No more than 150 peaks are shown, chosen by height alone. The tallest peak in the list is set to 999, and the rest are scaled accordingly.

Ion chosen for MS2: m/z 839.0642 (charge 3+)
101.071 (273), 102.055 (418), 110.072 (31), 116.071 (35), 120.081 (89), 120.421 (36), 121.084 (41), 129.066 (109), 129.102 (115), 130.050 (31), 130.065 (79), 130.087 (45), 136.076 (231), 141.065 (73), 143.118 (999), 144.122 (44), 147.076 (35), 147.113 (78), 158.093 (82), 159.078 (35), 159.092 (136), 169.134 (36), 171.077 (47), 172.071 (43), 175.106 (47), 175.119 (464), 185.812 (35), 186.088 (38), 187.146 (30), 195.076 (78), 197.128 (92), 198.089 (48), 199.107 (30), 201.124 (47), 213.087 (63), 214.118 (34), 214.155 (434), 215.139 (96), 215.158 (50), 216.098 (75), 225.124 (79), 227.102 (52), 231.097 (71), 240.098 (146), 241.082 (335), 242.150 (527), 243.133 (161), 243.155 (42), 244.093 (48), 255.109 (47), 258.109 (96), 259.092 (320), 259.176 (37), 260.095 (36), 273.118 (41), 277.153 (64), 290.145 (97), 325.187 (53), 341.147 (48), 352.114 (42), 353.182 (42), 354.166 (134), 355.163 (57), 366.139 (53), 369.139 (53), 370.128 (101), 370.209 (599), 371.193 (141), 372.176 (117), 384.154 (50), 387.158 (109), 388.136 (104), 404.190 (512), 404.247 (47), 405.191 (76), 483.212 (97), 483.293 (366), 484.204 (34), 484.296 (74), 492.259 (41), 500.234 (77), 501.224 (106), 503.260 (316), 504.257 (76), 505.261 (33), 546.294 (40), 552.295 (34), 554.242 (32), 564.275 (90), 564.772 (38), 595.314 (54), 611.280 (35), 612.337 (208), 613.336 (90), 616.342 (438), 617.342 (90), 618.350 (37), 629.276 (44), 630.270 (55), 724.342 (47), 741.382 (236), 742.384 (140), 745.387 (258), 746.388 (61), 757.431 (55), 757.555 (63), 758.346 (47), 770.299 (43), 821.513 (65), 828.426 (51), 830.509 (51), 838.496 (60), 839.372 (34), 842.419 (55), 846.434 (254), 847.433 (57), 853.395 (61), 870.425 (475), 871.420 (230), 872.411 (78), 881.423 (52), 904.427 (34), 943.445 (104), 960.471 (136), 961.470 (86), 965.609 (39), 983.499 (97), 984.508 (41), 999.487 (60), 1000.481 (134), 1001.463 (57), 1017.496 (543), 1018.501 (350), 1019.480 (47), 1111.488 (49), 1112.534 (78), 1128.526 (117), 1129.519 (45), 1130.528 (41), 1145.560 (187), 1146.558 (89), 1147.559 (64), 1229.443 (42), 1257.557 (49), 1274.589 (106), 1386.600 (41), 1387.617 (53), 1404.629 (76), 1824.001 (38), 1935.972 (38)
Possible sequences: {"[+57.0215]-IAQLEEELEEEQGNTELVNDR": "favoured"}
Measured neutral mass: 2514.171 Da
Identified fragments: 101.071: immonium Q | 102.055: immonium E | 143.118: a1 | 144.122: a1 M+1 | 158.093: y1-NH3 | 172.071: internal GN | 175.119: y1 | 186.088: internal QG | 198.089: internal NT-H2O | 213.087: internal TE-H2O | 214.118: internal VN | 214.155: a2 | 215.139: internal LE-CO | 215.158: a2 M+1 | 216.098: internal NT | 225.124: internal LE-H2O | 231.097: internal TE | 240.098: internal EQ-H2O | 241.082: internal EE-H2O | 242.150: b2 | 243.133: internal LE | 243.155: b2 M+1 | 258.109: internal EQ | 259.092: internal EE | 260.095: internal EE M+1 | 273.118: y2-NH3 | 290.145: y2 | 353.182: b3-NH3 | 354.166: internal LEE-H2O | 370.128: internal EEE-H2O | 370.209: b3 | 371.193: internal QLE | 372.176: internal LEE | 387.158: y3-NH3 | 388.136: internal EEE | 404.190: y3 | 405.191: y3 M+1 | 483.293: b4 | 484.296: b4 M+1 | 500.234: internal QLEE | 501.224: internal LEEE | 503.260: y4 | 564.275: y10-H2O++ | 564.772: y10-H2O++ M+1 | 595.314: b5-NH3 | 612.337: b5 | 613.336: b5 M+1 | 616.342: y5 | 617.342: y5 M+1 | 618.350: y5 M+2 | 724.342: b6-NH3 | 741.382: b6 | 742.384: b6 M+1 | 745.387: y6 | 746.388: y6 M+1 | 758.346: y13-NH3++ | 828.426: y7-H2O | 846.434: y7 | 847.433: y7 M+1 | 853.395: b7-NH3 | 870.425: b7 | 871.420: b7 M+1 | 943.445: y8-NH3 | 960.471: y8 | 961.470: y8 M+1 | 983.499: b8 | 984.508: b8 M+1 | 999.487: y9-H2O | 1000.481: y9-NH3 | 1017.496: y9 | 1018.501: y9 M+1 | 1112.534: b9 | 1128.526: y10-NH3 | 1145.560: y10 | 1146.558: y10 M+1 | 1147.559: y10 M+2 | 1257.557: y11-NH3 | 1274.589: y11 | 1386.600: y12-NH3

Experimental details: Proteolytic enzyme: trypsin. Precursors were fragmented using HCD; instrument: Q Exactive HF.